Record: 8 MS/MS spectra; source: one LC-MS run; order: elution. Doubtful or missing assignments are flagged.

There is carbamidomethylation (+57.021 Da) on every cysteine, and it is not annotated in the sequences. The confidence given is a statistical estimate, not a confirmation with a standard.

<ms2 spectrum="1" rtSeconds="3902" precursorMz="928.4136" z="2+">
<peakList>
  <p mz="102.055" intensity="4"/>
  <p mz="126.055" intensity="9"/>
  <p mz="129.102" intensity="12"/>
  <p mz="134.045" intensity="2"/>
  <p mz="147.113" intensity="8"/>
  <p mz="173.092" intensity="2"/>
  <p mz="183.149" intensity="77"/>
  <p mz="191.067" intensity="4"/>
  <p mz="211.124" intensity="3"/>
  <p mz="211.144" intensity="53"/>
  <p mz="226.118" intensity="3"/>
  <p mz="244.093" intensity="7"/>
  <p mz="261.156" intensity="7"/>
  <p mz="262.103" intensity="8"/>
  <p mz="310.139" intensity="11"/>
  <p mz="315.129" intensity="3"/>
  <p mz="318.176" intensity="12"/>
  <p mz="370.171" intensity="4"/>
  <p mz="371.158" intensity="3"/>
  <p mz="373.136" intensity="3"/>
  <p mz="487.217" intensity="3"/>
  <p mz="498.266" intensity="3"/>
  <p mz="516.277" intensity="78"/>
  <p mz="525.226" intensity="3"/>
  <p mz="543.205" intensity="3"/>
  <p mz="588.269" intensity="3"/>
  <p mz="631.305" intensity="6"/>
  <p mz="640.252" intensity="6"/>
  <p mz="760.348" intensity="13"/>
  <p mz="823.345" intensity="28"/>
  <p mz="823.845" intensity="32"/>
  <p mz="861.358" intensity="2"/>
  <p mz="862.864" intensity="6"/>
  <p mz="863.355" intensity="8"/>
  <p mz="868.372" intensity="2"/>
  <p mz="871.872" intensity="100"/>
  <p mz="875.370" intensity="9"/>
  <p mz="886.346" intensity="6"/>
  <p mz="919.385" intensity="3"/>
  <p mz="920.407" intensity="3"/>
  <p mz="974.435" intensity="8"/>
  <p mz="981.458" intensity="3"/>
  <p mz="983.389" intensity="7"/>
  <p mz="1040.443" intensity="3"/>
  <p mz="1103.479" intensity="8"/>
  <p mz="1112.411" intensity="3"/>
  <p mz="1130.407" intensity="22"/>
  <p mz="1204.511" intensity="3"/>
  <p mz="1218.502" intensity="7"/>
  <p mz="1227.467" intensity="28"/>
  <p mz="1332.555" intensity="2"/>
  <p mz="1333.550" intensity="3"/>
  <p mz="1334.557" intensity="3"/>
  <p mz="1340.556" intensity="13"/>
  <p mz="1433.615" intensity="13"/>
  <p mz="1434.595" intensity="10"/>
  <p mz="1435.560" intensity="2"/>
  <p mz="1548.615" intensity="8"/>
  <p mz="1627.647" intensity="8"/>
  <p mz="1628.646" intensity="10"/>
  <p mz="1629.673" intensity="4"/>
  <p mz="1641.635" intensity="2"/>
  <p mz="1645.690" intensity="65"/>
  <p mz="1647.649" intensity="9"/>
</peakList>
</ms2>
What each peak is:
ion	m/z
imm(E)	102.055
y1-H2O	129.102
y1	147.113
a2	183.149
b2	211.144
y2	261.156
internal-PPN[Deamidated]	310.139
y3	318.176
internal-PTGN	370.171
internal-DPTG	371.158
y5-H2O	498.266
y5	516.277
internal-PN[Deamidated]TND	543.205
y6	631.305
internal-PPN[Deamidated]TND	640.252
y7	760.348
y15++	823.345
y15++ isotope	823.845
y16-H2O++	862.864
y16-NH3++	863.355
y16++	871.872
y8	875.370
y9	974.435
b9	981.458
y10	1103.479
y11	1218.502
y12	1332.555
y12 isotope	1333.550
y12 2nd isotope	1334.557
b12	1340.556
y13	1433.615
y14	1548.615
y15-H2O	1627.647
y15-NH3	1628.646
y15	1645.690
Shortlist:
1) LPPN[Deamidated]TNDEVDEDPTGNK | 75%
2) LPPNTN[Deamidated]DEVDEDPTGNK | 20%
Same sequence; the site is what is uncertain.
From protein: Splicing factor 3B subunit 3 (SF3B3, Q15393); Species: Homo sapiens

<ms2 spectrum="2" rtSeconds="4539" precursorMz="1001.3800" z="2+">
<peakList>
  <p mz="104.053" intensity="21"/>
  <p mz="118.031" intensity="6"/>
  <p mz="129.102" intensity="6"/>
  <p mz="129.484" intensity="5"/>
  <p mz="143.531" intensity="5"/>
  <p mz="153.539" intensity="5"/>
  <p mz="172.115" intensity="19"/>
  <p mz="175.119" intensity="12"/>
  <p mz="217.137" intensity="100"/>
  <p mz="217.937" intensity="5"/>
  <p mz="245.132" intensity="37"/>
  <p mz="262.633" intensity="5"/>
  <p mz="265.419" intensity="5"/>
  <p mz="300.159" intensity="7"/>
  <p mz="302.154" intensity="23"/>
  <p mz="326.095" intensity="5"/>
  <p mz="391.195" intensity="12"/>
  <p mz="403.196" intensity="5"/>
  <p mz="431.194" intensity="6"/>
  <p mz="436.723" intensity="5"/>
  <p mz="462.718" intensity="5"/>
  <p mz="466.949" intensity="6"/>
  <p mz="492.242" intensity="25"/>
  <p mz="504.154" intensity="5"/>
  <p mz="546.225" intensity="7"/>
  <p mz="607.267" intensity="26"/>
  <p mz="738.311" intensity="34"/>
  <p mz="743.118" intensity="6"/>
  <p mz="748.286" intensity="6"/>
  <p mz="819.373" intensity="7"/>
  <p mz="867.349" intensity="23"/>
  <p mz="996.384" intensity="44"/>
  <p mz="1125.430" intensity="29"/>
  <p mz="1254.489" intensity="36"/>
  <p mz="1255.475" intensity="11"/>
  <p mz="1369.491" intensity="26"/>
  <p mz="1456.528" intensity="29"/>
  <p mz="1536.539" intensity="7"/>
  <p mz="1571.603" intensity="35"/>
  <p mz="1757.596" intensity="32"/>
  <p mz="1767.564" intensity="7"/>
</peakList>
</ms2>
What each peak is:
ion	m/z
imm(M)	104.053
y1	175.119
a2	217.137
b2	245.132
b3	302.154
y3	391.195
b4	431.194
y4	492.242
b5	546.225
y5	607.267
y6	738.311
b7	748.286
y7	867.349
y8	996.384
y9	1125.430
y10	1254.489
y11	1369.491
y12	1456.528
y15	1757.596
Shortlist:
1) MLGEDSDEEEEMDTSER | 99%
Chemical formula: C76H120N20O39S2; Bonds covered: 14 of 16; From protein: Kanadaptin (SLC4A1AP, Q9BWU0); Species: Homo sapiens

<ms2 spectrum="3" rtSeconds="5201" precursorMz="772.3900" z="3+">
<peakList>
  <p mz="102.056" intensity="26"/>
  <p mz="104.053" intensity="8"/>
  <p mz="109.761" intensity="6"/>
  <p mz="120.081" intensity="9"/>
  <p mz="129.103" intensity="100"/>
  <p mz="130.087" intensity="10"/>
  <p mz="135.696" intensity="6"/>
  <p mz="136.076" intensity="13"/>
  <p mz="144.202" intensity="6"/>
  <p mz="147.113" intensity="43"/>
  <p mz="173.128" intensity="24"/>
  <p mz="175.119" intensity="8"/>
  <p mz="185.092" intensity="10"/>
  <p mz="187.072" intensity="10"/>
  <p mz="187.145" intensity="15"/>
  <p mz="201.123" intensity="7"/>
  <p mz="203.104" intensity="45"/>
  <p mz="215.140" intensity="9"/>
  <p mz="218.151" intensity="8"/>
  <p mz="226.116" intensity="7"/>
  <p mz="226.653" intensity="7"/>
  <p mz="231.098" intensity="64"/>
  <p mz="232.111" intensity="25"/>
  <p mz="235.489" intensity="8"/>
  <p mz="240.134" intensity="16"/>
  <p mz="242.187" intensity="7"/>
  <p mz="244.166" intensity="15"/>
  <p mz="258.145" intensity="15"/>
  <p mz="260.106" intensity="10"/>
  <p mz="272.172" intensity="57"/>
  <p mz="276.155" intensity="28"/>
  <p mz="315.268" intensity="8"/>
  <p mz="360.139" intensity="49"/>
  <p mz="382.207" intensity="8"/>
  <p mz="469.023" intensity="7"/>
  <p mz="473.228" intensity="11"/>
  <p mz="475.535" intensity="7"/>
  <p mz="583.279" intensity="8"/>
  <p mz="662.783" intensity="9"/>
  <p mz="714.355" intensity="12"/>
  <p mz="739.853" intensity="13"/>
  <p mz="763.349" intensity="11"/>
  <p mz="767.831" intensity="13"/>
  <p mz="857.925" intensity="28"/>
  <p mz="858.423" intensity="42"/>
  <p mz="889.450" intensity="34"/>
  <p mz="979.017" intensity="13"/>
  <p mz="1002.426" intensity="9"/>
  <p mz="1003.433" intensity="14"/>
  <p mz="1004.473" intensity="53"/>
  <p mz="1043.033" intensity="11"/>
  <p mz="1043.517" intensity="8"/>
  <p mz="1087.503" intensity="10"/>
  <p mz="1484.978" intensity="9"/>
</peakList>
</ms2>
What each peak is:
ion	m/z
imm(E)	102.056
y1-H2O	129.103
y1-NH3	130.087
y1	147.113
y3++	203.104
b2	231.098
y2-H2O	258.145
y2	276.155
b3	360.139
b4	473.228
y14++	857.925
y14++ isotope	858.423
y7	889.450
y8	1004.473
y17++	1043.033
Shortlist:
1) TEELKPQVEEKN[Deamidated]LEELEEK | 98%
Chemical formula: C99H163N23O40; Bonds covered: 9 of 18; From protein: Ras GTPase-activating protein-binding protein 2 (G3BP2, Q9UN86); Species: Homo sapiens

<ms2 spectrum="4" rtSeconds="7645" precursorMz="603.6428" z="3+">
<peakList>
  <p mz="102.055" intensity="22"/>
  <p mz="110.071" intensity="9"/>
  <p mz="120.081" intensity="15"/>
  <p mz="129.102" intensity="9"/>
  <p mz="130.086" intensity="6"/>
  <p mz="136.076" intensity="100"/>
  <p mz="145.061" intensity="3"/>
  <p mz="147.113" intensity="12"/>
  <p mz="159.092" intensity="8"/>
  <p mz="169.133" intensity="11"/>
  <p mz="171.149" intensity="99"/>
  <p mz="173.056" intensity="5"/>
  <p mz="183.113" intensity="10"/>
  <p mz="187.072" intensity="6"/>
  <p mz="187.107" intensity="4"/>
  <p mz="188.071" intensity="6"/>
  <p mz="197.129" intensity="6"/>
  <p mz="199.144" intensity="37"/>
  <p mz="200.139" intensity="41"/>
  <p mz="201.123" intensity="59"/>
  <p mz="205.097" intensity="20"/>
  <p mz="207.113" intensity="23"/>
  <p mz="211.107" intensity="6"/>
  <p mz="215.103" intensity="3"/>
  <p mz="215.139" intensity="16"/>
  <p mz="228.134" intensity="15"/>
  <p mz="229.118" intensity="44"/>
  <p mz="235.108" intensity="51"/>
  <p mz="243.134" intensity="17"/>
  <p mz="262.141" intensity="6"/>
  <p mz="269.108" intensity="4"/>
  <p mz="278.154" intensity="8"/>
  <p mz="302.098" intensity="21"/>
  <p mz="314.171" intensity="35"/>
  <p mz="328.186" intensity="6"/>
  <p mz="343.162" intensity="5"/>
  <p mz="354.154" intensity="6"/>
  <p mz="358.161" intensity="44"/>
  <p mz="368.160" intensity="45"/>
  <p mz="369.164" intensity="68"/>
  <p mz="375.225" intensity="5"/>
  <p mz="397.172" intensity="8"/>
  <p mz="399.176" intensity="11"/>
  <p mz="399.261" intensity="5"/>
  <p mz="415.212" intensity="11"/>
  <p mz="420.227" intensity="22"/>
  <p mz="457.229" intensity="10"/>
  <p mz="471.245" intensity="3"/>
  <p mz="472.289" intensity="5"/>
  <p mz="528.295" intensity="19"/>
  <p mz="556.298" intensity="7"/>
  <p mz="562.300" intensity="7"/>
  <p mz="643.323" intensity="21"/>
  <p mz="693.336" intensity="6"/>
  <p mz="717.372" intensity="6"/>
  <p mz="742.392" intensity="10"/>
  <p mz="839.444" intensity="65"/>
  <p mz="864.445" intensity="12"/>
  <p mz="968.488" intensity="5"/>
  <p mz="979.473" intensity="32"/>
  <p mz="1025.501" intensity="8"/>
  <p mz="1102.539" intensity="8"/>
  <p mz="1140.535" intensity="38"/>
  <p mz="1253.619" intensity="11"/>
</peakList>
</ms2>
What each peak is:
ion	m/z
imm(E)	102.055
imm(H)	110.071
y1-H2O	129.102
y1-NH3	130.086
y1	147.113
a2	171.149
b2	199.144
y2	278.154
internal-N[Deamidated]GE	302.098
b3	314.171
internal-VDI	328.186
internal-DIE	358.161
y3	415.212
y7++	420.227
internal-VDIE	457.229
internal-DIEL	471.245
y4	528.295
b5	556.298
internal-PVDLH	562.300
y5	643.323
internal-PVDLHM	693.336
y6	742.392
y7	839.444
y8	968.488
y9	1025.501
y10	1140.535
y11	1253.619
Shortlist:
1) VVDIELN[Deamidated]GEPVDLHMK | 99%
Chemical formula: C79H129N19O27S; Bonds covered: 13 of 15; From protein: Phosphatidate phosphatase LPIN3 (LPIN3, Q9BQK8); Species: Homo sapiens

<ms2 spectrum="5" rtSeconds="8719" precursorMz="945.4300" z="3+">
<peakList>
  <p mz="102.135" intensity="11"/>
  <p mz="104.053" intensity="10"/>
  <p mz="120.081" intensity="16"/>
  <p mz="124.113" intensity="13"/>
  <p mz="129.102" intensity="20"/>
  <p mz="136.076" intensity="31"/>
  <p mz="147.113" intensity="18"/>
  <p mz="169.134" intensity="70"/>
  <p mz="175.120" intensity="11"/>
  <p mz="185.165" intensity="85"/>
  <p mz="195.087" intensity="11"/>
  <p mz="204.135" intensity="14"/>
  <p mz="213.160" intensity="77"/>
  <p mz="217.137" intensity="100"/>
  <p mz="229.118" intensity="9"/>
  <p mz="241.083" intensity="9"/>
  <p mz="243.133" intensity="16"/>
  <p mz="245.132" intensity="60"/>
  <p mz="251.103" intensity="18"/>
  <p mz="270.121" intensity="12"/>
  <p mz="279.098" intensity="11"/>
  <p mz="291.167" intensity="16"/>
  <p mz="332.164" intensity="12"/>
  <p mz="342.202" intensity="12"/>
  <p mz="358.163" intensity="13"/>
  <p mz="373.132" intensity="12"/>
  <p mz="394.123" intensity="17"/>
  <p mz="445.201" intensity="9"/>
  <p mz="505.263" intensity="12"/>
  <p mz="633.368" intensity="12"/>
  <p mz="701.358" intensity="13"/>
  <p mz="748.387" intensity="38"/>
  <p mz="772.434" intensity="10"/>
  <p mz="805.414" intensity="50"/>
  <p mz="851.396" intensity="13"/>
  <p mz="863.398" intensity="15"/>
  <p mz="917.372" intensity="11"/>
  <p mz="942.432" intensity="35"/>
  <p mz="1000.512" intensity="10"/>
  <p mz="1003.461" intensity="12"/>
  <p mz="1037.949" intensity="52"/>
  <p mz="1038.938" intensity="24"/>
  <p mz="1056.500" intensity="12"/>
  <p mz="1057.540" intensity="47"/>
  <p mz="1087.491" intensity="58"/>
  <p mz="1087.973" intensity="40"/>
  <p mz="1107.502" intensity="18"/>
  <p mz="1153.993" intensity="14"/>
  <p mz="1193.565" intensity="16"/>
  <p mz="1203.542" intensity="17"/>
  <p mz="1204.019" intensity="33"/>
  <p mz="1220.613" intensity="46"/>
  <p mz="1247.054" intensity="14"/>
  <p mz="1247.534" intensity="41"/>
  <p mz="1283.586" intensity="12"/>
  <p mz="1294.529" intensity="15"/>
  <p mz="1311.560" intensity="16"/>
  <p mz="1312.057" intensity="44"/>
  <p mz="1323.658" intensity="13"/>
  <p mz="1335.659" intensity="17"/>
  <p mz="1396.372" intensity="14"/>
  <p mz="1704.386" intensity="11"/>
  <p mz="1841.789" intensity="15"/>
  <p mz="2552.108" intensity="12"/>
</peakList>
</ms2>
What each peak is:
ion	m/z
imm(M)	104.053
imm(F)	120.081
imm(Y)	136.076
y1	175.120
a2	185.165
b2	213.160
internal-TMV	332.164
b3	342.202
y5	633.368
y6	748.387
y7	805.414
y17++	1037.949
y18++	1087.491
y20++	1203.542
y21++	1247.054
y22++	1311.560
y22++ isotope	1312.057
Shortlist:
1) VLESTMVCVDNSEYMRN[Deamidated]GDFLPTR | 85%
2) VLESTMVCVDN[Deamidated]SEYMRNGDFLPTR | 5%
Same sequence; the site is what is uncertain.
Chemical formula: C119H188N32O42S3; Bonds covered: 9 of 23; From protein: 26S proteasome non-ATPase regulatory subunit 4 (PSMD4, P55036); Species: Homo sapiens

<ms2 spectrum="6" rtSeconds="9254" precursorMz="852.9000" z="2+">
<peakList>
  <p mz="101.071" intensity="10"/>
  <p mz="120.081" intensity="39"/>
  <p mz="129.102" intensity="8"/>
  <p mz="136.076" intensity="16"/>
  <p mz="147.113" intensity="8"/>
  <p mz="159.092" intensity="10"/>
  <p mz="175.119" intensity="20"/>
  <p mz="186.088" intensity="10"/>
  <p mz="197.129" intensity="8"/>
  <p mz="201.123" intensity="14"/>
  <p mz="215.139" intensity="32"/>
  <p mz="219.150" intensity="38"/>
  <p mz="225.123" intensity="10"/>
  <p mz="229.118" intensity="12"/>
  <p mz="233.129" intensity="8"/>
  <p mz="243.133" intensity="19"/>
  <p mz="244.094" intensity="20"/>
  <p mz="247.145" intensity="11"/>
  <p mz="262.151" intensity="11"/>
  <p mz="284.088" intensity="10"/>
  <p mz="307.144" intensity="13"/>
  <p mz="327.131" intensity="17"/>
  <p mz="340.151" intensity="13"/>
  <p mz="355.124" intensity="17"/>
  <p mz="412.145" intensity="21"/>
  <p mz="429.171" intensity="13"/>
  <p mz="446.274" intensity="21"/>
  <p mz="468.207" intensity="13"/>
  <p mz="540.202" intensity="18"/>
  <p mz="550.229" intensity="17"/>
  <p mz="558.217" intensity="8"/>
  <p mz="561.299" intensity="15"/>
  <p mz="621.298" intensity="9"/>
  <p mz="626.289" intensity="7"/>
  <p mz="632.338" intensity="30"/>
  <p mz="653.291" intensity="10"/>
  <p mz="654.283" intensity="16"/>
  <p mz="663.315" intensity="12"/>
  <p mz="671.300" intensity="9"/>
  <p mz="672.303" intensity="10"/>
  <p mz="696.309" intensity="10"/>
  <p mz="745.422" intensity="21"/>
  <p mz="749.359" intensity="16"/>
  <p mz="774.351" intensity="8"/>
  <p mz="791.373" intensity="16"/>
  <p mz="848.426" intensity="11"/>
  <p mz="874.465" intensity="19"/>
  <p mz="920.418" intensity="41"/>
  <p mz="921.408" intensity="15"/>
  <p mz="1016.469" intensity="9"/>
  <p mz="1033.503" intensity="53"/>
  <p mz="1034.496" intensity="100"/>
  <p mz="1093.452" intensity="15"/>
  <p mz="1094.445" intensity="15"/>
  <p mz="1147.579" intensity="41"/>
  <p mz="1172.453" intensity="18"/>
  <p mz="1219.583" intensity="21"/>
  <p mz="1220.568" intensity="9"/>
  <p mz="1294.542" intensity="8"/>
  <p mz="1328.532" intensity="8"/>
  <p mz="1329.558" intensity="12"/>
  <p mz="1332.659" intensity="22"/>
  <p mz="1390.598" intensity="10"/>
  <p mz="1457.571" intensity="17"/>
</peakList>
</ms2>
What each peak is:
ion	m/z
imm(Q)	101.071
y1	175.119
internal-GAG	186.088
internal-N[Deamidated]GA	244.094
y2	262.151
b3-H2O	284.088
b4-H2O	355.124
b5-H2O	412.145
y4	446.274
b6-H2O	540.202
b6	558.217
y5	561.299
y6	632.338
b7-H2O	653.291
b7	671.300
y7	745.422
y8	874.465
y9	1034.496
y10	1147.579
y12	1332.659
Shortlist:
1) EN[Deamidated]GAGQICELADALSR | 99%
Chemical formula: C68H113N21O28S; Bonds covered: 10 of 15

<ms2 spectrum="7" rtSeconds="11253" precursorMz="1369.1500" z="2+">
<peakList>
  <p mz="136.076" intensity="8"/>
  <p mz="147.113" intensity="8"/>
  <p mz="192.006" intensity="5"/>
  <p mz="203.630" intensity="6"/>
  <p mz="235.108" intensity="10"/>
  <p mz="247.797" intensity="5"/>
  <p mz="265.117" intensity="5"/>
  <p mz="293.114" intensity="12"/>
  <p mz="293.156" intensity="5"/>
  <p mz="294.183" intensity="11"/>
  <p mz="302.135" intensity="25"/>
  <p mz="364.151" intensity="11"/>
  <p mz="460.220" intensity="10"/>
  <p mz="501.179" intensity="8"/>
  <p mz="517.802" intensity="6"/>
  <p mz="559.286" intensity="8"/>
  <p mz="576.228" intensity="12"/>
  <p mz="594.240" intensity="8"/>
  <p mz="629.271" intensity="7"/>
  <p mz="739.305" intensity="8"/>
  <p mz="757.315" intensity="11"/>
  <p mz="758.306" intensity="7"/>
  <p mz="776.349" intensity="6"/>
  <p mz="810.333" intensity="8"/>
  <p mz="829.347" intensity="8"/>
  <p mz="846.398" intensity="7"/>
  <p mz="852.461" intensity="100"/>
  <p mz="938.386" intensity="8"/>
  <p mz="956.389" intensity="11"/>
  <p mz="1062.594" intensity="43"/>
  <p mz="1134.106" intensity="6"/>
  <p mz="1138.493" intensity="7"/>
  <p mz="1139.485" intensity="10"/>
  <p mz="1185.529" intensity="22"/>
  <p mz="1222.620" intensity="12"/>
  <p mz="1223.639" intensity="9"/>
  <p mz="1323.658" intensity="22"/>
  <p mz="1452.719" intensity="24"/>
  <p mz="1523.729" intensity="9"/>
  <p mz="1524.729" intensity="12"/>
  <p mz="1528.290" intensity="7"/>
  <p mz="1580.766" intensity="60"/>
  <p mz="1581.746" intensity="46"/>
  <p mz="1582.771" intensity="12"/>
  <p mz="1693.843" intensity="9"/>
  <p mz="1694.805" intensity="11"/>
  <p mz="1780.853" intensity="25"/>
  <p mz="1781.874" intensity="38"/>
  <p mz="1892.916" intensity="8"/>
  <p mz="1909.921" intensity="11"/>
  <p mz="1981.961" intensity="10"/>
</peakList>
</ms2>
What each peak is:
ion	m/z
imm(Y)	136.076
y1	147.113
internal-AY	235.108
internal-YE-CO	265.117
internal-YE	293.114
y2	294.183
b3	302.135
internal-EAY	364.151
internal-PSFQ	460.220
internal-PSFQV	559.286
b5-H2O	576.228
b5	594.240
b6-H2O	739.305
b6	757.315
b7-H2O	810.333
y7	852.461
b8-H2O	938.386
b8	956.389
y9	1062.594
b10-H2O	1138.493
b10-NH3	1139.485
y10	1222.620
y11	1323.658
y12	1452.719
y13	1523.729
y13 isotope	1524.729
y14	1580.766
y15	1693.843
Shortlist:
1) TEAYEYAQSLGAETCPLPSFQVFK selected as M+1 | 90%
Chemical formula: C124H182N28O40S; Bonds covered: 14 of 23; From protein: Protein transport protein Sec16A (SEC16A, O15027); Species: Homo sapiens

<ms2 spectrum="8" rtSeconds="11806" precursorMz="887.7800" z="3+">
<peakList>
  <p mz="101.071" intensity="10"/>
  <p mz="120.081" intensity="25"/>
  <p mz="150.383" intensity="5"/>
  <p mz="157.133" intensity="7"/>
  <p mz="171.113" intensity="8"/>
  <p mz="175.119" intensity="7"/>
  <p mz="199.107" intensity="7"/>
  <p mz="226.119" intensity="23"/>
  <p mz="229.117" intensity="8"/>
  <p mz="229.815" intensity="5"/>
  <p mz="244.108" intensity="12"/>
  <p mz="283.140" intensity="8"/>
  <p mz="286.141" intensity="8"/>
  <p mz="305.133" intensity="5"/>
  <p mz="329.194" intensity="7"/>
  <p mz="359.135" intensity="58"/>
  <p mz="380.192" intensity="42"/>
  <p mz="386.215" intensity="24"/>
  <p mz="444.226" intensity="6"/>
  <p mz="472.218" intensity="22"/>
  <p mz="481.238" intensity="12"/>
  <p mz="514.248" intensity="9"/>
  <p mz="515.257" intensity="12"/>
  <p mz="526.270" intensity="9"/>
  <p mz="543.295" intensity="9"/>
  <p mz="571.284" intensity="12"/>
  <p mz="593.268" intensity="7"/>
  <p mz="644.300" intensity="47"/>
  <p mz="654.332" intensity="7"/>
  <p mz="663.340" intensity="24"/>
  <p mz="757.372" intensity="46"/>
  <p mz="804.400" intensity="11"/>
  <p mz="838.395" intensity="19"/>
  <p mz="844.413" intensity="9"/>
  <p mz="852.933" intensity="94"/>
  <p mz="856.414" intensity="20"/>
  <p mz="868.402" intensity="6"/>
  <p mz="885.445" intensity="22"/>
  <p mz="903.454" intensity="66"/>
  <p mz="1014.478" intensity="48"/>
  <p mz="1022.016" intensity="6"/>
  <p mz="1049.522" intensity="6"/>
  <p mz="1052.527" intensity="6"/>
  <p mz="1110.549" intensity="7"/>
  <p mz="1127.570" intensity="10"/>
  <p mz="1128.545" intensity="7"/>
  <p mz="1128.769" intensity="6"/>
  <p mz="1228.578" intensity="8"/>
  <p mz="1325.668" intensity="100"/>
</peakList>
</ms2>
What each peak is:
ion	m/z
imm(Q)	101.071
internal-AV	171.113
y1	175.119
internal-TP	199.107
internal-PQ	226.119
internal-DL	229.117
b2	244.108
internal-GPQ	283.140
internal-VDA	286.141
y3	329.194
b3	359.135
internal-PGPQ	380.192
y4	386.215
a4	444.226
b4	472.218
y5	515.257
a5	543.295
b5	571.284
y6	644.300
y12-H2O++	654.332
y12++	663.340
y15++	804.400
y16-NH3++	844.413
y16++	852.933
b8	856.414
y8	885.445
y17++	903.454
y9	1014.478
y10-NH3	1110.549
y10	1127.570
y12	1325.668
Shortlist:
1) GWDLVDAVTPGPQPTLEQLEEGGPR | 99%
Chemical formula: C117H181N31O40; Bonds covered: 16 of 24; From protein: Inverted formin-2 (INF2, Q27J81); Species: Homo sapiens

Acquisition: Taxonomy: Homo sapiens. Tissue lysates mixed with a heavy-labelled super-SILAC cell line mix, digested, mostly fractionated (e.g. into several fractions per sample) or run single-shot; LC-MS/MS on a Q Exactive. Sample details: strain: MCF7; material: cell line. Protein cleavage by trypsin. Fragment ions were generated by HCD.